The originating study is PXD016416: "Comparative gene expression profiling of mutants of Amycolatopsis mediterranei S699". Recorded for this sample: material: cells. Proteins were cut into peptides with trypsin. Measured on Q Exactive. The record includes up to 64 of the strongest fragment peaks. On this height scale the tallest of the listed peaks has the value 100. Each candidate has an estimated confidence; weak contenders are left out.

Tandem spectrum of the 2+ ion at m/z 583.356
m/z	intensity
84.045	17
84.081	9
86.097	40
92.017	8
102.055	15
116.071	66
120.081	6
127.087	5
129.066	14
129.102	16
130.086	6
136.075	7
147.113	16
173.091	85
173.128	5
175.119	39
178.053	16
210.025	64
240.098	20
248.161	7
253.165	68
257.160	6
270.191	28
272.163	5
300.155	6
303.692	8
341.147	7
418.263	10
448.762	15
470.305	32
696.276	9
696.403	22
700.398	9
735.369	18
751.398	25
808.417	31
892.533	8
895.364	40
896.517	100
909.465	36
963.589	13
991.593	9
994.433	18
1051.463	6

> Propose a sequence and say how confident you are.
- LRPVTEPVVR: high, 99%

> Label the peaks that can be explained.
  84.045 immonium E-H2O
  86.097 immonium L/I
  102.055 immonium E
  175.119 y1
  253.165 b2-NH3
  257.160 y2-NH3
  270.191 b2
  448.762 y8(2+)
  470.305 y4
  696.403 b6
  700.398 y6
  892.533 b8
  896.517 y8
  991.593 b9
Looks chimeric with: EQTGGFEGLTK [z=2] - y1 147.113, y2 248.161, y4 418.263, y7 751.398, y8 808.417, y9 909.465